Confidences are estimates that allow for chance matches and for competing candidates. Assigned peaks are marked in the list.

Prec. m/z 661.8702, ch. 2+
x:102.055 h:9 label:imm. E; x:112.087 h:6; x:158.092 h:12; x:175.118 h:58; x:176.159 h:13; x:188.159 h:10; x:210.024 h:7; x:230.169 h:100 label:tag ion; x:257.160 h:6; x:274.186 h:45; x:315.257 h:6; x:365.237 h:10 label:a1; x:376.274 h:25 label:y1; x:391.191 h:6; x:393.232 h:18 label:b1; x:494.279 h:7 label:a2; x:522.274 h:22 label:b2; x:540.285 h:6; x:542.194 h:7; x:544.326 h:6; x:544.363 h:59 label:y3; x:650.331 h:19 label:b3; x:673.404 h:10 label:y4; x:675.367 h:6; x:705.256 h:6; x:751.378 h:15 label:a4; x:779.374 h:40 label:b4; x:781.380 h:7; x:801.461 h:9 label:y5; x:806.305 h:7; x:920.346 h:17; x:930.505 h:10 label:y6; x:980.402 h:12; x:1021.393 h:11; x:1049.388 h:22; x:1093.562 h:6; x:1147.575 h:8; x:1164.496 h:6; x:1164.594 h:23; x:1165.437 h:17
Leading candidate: [TMT6plex]-YEQEPAK[TMT6plex]
Conf.: very high, 99%
Modified residues: a TMT 6/10/11-plex tag on the N-terminus and a TMT 6/10/11-plex tag on K7
Intensity explained: 51%
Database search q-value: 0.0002
Protein: Actin-related protein 3 (NEMVEDRAFT_v1g165941, A7S3B3)
Protein positions: 245-251
Protein's organism: Nematostella vectensis
Neutral mass: 1321.726 Da
Residues whose order the peaks leave open: P5-A6

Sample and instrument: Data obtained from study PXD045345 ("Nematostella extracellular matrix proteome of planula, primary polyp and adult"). The sample originates from Nematostella vectensis. The study defines the extracellular matrix proteome (matrisome) of the sea anemone Nematostella vectensis and how it changes across life stages. Decellularized mesoglea from planula larvae (3 dpf), primary polyps (10 dpf) and adults was analysed in biological triplicates by TMT9plex quantitative proteomics with high pH fractionation. Conditions of this sample: material: decellularized mesoglea (extracellular matrix). Protease for the digest: trypsin. Acquired on Q Exactive.